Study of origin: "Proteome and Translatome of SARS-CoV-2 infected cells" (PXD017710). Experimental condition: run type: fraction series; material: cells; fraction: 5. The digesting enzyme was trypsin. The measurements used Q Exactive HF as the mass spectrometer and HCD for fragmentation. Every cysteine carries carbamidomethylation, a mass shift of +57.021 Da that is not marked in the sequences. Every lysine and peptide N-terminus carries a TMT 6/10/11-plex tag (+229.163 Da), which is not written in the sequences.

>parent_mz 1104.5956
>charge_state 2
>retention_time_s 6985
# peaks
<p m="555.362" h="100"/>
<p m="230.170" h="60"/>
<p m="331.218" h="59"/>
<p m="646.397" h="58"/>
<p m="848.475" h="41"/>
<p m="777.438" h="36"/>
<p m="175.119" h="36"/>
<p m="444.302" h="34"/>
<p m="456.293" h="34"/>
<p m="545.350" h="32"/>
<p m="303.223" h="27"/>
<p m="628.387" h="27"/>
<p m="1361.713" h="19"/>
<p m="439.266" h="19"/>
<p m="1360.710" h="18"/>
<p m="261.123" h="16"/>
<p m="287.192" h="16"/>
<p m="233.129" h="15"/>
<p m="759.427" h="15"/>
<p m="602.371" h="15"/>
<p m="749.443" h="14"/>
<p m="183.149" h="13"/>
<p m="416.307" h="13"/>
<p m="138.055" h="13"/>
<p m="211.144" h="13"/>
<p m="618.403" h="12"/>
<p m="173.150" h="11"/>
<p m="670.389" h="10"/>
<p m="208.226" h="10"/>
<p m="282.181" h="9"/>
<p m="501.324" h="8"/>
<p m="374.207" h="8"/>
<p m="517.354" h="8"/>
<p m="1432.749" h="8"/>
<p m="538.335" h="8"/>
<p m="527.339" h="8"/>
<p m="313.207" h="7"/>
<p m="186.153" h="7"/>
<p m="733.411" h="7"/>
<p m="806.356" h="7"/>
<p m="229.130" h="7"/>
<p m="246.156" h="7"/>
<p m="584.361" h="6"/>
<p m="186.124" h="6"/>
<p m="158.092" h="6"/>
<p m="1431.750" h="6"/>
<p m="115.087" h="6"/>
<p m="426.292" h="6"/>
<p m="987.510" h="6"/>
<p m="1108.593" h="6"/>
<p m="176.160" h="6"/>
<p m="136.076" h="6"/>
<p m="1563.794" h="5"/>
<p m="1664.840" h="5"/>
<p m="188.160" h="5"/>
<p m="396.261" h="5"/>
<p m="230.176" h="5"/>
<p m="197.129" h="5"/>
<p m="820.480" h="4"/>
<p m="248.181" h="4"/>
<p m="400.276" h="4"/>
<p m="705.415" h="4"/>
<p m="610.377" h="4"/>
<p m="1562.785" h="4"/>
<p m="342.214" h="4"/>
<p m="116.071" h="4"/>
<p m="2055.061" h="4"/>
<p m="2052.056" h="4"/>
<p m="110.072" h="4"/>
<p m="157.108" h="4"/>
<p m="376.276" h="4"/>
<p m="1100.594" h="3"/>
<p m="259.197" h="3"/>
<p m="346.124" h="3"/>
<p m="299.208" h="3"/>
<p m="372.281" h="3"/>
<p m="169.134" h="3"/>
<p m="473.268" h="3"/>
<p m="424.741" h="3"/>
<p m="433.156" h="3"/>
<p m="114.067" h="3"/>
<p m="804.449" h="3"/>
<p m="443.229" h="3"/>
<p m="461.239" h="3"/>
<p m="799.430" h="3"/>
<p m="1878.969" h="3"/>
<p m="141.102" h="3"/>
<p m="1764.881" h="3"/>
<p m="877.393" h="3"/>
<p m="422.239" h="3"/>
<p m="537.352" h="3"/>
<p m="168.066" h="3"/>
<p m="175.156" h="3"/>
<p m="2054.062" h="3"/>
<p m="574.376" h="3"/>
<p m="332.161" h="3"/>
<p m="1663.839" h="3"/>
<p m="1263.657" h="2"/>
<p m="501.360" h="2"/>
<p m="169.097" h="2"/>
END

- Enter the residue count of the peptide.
  Residues: 18.

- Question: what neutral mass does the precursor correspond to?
  Take the m/z, subtract 1.00728, multiply what remains by 2, and you get 2207.177 Da.

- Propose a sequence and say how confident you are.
  TLTTMAPYLSTEDVPLAR
Match probability: 99%

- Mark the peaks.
  * 175.119 = y1+
* 246.156 = y2+
* 456.293 = y4+
* 555.362 = y5+
* 670.389 = y6+
* 799.430 = y7+
* 987.510 = y9+
* 1100.594 = y10+
* 1263.657 = y11+
* 1360.710 = y12+
* 1431.750 = y13+
* 1562.785 = y14+
* 1663.839 = y15+
* 1764.881 = y16+
* 331.218 = b1+
* 444.302 = b2+
* 545.350 = b3+
* 646.397 = b4+
* 777.438 = b5+
* 848.475 = b6+
* 1108.593 = b8+
* 157.108 = y1-H2O+
* 158.092 = y1-NH3+
* 229.130 = y2-NH3+
* 342.214 = y3-NH3+
* 439.266 = y4-NH3+
* 538.335 = y5-NH3+
* 426.292 = b2-H2O+
* 527.339 = b3-H2O+
* 628.387 = b4-H2O+
* 759.427 = b5-H2O+
* 303.223 = a1+
* 416.307 = a2+
* 517.354 = a3+
* 618.403 = a4+
* 749.443 = a5+
* 820.480 = a6+
* 141.102 = int(AP-CO)
* 169.097 = int(AP)
* 169.134 = int(VP-CO)
* 183.149 = int(PL-CO)
* 197.129 = int(VP)
* 211.144 = int(PL)
* 233.129 = int(PY-CO)
* 261.123 = int(PY)
* 282.181 = int(PLA)
* 332.161 = int(APY)
* 346.124 = int(TED)
* 374.207 = int(PYL)
* 433.156 = int(STED)
* 461.239 = int(PYLS)
* 136.076 = immonium Y
* 230.170 = tag ion
* 1361.713 = y12+ iso1
* 1432.749 = y13+ iso1
* 1563.794 = y14+ iso1
* 1664.840 = y15+ iso1

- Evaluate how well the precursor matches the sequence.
  From the calculated m/z, 1104.5928, an error of +2.5 ppm follows.

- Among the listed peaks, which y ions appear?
  y1, y2, y4, y5, y6, y7, y9, y10, y11, y12, y13, y14, y15 and y16.

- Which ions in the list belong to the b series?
  b1, b2, b3, b4, b5, b6 and b8.